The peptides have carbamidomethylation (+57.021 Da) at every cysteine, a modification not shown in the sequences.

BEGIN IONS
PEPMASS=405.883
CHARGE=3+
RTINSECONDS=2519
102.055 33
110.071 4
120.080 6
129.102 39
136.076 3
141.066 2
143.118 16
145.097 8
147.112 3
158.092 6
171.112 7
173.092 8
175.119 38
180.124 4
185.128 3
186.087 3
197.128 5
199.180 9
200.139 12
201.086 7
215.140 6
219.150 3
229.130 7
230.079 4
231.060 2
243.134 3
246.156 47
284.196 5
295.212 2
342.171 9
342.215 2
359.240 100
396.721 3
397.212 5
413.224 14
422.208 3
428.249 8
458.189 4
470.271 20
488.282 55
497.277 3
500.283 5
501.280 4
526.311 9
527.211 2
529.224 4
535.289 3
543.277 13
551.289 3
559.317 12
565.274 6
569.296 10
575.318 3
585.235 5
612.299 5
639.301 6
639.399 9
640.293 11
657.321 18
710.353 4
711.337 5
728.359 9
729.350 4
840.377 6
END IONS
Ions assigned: 175.119 = y1 | 246.156 = y2 | 359.240 = y3 | 180.124 = y3(2+) | 488.282 = y4 | 559.317 = y5 | 200.139 = b2 | 428.249 = b4 | 543.277 = b5 | 657.321 = b6 | 728.359 = b7 | 158.092 = y1-NH3 | 229.130 = y2-NH3 | 342.215 = y3-NH3 | 470.271 = y4-H2O | 295.212 = b3-H2O | 640.293 = b6-NH3 | 710.353 = b7-H2O | 840.377 = b8-NH3 | 173.092 = internal-AE-CO | 185.128 = internal-LA | 186.087 = internal-NA | 201.086 = internal-AE | 215.140 = internal-EL-CO | 231.060 = internal-DD | 243.134 = internal-EL | 458.189 = internal-LDDN | 102.055 = immonium E
Peptide: AKLDDNAELAR, probability 95%
Modified residues: none
Calculated mass: 1214.6255 Da
Matched intensity: 65%
Bonds covered: 8 of 10
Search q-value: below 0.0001
Neutral mass: 1214.627 Da
Order not fixed by the main ion series: A1-K2, L3-D4

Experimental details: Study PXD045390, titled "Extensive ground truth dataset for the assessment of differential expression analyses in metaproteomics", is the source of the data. The peptides result from digestion with trypsin. Recorded with HCD fragmentation (instrument: Orbitrap Exploris 480).